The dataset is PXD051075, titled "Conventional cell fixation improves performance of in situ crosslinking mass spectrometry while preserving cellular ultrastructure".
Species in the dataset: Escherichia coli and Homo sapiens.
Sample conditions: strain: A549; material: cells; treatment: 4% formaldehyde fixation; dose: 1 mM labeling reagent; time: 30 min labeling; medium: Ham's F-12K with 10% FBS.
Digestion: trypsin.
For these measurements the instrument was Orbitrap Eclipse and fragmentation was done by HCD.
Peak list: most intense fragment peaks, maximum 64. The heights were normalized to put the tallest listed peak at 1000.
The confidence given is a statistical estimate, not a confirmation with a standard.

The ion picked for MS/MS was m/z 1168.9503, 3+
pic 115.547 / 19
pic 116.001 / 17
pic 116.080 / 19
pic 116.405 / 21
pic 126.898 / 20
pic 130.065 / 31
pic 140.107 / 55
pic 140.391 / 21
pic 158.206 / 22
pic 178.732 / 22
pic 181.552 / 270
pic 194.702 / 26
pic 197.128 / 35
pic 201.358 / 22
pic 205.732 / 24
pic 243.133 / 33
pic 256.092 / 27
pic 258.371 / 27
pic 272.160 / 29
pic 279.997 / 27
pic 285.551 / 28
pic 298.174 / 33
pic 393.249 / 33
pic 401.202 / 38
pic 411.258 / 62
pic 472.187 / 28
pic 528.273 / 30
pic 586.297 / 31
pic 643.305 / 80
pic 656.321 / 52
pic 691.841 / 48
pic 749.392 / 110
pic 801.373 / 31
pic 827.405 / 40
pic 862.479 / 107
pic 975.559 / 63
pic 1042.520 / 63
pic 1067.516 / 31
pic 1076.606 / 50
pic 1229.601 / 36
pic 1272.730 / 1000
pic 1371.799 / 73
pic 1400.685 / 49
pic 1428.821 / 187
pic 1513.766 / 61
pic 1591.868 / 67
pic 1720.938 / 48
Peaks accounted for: 749.392: y(7), 862.479: y(8), 975.559: y(9), 1076.606: y(10), 1272.730: y(12), 1371.799: y(13), 1428.821: y(14), 1591.868: y(15), 1720.938: y(16), 643.305: b(6), 801.373: b(8), 1042.520: b(10), 1400.685: b(13), 1513.766: b(14), 1067.516: b(20)^2, 256.092: b(3)-H2O, 656.321: b(12)-H2O^2, 691.841: b(13)-H2O^2, 827.405: b(16)-H2O^2, 197.128: internal VP, 243.133: internal LE, 272.160: internal AIS, 298.174: internal PVT, 401.202: internal SALE, 411.258: internal PVTL
Sequence: DSAGQK(prop)GTGK(prop)WTAISALEYGVPVTLIGEAVFAR (about even, 40%)
Precursor neutral mass: 3503.829 Da